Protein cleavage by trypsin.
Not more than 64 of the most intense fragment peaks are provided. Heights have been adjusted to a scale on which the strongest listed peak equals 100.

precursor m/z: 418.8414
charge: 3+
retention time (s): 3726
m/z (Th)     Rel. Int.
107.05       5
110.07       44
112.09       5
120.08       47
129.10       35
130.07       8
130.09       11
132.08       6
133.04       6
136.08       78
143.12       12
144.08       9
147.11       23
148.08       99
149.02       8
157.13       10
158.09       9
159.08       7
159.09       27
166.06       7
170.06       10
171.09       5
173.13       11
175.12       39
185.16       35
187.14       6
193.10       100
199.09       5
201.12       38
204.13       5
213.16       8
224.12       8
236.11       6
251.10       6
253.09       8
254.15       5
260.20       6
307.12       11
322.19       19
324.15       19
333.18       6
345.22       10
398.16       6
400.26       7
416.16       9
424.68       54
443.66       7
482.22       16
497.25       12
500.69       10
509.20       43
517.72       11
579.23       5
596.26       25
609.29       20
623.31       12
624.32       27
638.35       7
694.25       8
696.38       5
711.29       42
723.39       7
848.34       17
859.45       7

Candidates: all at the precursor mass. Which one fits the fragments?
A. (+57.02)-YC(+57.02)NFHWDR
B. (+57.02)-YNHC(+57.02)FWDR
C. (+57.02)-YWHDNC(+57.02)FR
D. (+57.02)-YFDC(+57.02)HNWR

C ((+57.02)-YWHDNC(+57.02)FR).

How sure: 0.85
Marked peaks: 110.07 -> immonium H, 112.09 -> immonium R-NH3, 120.08 -> immonium F, 133.04 -> immonium C(cam), 136.08 -> immonium Y, 158.09 -> y1-NH3+, 159.09 -> immonium W, 175.12 -> y1+, 193.10 -> a1+, 253.09 -> internal HD, 322.19 -> y2+, 324.15 -> internal WH, 416.16 -> y6-NH3++, 424.68 -> y6++, 482.22 -> y3+, 509.20 -> y7-NH3++, 517.72 -> y7++, 579.23 -> y4-NH3+, 596.26 -> y4+, 694.25 -> y5-NH3+, 711.29 -> y5+, 848.34 -> y6+